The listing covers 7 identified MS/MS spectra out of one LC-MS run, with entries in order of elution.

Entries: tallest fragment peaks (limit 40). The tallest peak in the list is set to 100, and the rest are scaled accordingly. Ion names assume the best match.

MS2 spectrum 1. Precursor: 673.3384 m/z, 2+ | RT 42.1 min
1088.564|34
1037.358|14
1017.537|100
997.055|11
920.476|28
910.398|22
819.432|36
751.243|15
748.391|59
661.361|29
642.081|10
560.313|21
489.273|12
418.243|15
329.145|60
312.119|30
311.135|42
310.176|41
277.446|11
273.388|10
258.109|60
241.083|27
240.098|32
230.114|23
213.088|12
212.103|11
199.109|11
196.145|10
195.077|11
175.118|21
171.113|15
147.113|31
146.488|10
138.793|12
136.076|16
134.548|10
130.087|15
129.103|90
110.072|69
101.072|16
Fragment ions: 175.118 y1+, 418.243 y4+, 489.273 y5+, 560.313 y6+, 661.361 y7+, 748.391 y8+, 819.432 y9+, 920.476 y10+, 1017.537 y11+, 1088.564 y12+, 258.109 b2+, 329.145 b3+, 240.098 b2-H2O+, 241.083 b2-NH3+, 311.135 b3-H2O+, 312.119 b3-NH3+, 101.072 a1+, 230.114 a2+, 171.113 int PT-CO, 199.109 int PT
Proposed peptide: QEAPTASTAAATAR (0.99)
Formula: C54H92N18O22

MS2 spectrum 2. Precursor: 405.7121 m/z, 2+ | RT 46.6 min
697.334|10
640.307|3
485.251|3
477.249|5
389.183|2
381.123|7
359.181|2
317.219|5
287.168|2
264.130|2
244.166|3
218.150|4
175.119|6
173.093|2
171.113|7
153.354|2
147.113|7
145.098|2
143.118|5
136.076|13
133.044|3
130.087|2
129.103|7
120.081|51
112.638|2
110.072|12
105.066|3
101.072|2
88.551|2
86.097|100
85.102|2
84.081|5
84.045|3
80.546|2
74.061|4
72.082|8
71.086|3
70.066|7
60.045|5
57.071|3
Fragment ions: 147.113 y1+, 218.150 y2+, 317.219 y3+, 477.249 y4+, 640.307 y5+, 697.334 y6+, 171.113 b2+, 129.103 y1-H2O+, 130.087 y1-NH3+, 143.118 a2+, 381.123 int GYC(cam), 72.082 V immonium, 84.081 K-NH3 immonium, 86.097 L/I immonium, 133.044 C(cam) immonium, 136.076 Y immonium
Proposed peptide: LGYC(cam)VAK (0.99)
Formula: C36H59N9O10S

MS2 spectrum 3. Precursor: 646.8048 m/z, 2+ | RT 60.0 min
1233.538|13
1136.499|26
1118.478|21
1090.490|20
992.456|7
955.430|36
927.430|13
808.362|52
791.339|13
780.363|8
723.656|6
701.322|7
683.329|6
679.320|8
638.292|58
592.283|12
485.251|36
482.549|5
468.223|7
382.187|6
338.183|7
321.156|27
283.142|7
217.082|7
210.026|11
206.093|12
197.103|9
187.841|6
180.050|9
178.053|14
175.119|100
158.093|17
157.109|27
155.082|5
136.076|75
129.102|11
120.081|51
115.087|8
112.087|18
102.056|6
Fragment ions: 175.119 y1+, 338.183 y2+, 485.251 y3+, 701.322 y5+, 992.456 y7+, 1136.499 y9+, 592.283 b5+, 679.320 b6+, 808.362 b7+, 955.430 b8+, 1118.478 b9+, 157.109 y1-H2O+, 158.093 y1-NH3+, 321.156 y2-NH3+, 468.223 y3-NH3+, 197.103 b2-NH3+, 791.339 b7-NH3+, 780.363 a7+, 927.430 a8+, 1090.490 a9+, 638.292 p-NH3++, 217.082 int SE, 102.056 E immonium, 112.087 R-NH3 immonium, 120.081 F immonium, 136.076 Y immonium
Proposed peptide: RGSYQSEFYR (0.99)
Formula: C57H81N17O18

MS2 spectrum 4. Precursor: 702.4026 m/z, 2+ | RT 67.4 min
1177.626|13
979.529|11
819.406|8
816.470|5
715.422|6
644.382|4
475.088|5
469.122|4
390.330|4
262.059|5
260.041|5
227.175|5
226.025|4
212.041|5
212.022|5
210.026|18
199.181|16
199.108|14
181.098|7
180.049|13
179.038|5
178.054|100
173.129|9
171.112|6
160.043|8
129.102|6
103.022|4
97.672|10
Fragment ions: 644.382 y6+, 715.422 y7+, 816.470 y8+, 979.529 y9+, 1177.626 y11+, 227.175 b2+, 129.102 y1-H2O+, 199.181 a2+
Proposed peptide: LLPTYTAGNRGLK (0.90)
Formula: C63H106N18O18

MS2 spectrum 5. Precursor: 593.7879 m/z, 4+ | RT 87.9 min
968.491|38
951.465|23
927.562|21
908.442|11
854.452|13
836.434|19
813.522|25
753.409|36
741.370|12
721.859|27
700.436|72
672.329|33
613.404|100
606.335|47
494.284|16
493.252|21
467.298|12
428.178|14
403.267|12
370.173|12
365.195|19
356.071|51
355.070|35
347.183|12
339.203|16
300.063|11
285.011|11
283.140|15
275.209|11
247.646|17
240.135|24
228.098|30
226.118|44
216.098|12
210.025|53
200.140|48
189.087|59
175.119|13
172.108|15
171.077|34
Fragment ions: 175.119 y1+, 494.284 y3+, 247.646 y3++, 672.329 y10++, 721.859 y11++, 951.465 y15++, 189.087 b2+, 171.077 b2-H2O+, 228.098 b3-H2O+, 283.140 int GPQ, 370.173 int SGPQ, 428.178 int PQSD
Proposed peptide: TSGPQSDEKVYQQAMLDRYR (0.90)
Formula: C100H158N30O35S
Apparently also in the isolation window: NIHGAIFTNLSPIQKK, 3+, precursor 594.34. Ions: 275.209 y2+, 365.195 b3+, 403.267 y3+, 493.252 b5+, 606.335 b6+, 613.404 y5+, 700.436 y6+, 753.409 b7+, 813.522 y7+, 854.452 b8+, 927.562 y8+, 968.491 b9+

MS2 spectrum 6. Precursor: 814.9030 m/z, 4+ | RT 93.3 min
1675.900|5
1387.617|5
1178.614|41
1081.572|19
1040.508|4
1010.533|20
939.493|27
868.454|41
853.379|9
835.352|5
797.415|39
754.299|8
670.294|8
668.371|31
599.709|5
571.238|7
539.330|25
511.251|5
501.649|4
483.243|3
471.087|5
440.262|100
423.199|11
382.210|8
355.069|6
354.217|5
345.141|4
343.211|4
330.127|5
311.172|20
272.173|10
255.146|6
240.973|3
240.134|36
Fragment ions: 272.173 y2+, 343.211 y3+, 440.262 y4+, 539.330 y5+, 668.371 y6+, 797.415 y7+, 868.454 y8+, 939.493 y9+, 1010.533 y10+, 1081.572 y11+, 1178.614 y12+, 423.199 b4+, 754.299 b7+, 853.379 b8+, 255.146 y2-NH3+, 835.352 b8-H2O+, 240.134 int PAA, 311.172 int NVP, 345.141 int TEN, 382.210 int NVPA, 511.251 int PAAAAE, 571.238 int PETEN
Proposed peptide: EGVHSDEVKNWKPETENVPAAAAEEVPAPR (0.90)
Formula: C141H218N40O49

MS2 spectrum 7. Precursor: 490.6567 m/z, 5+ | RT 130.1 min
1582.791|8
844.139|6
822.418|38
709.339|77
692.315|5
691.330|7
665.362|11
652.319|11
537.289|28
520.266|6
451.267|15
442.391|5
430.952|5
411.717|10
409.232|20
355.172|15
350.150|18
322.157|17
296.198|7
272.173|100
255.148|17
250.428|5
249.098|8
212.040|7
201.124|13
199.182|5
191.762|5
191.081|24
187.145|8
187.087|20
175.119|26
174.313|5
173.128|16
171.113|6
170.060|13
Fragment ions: 175.119 y1+, 272.173 y2+, 409.232 y3+, 537.289 y4+, 652.319 y5+, 709.339 y6+, 355.172 y6++, 822.418 y7+, 411.717 y7++, 201.124 b2+, 451.267 b4+, 255.148 y2-NH3+, 520.266 y4-NH3+, 691.330 y6-H2O+, 692.315 y6-NH3+, 296.198 b3-H2O+, 173.128 a2+, 171.113 int LG, 322.157 int YW-CO, 350.150 int YW
Proposed peptide: ISLHNKWGTLQYWLGDQHPR (0.90)
Formula: C113H165N33O29

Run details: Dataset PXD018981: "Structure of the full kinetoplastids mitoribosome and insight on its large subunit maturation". The study covers Leishmania tarentolae and Trypanosoma cruzi cruzi. enzyme=trypsin. Instrument for these spectra: Q Exactive.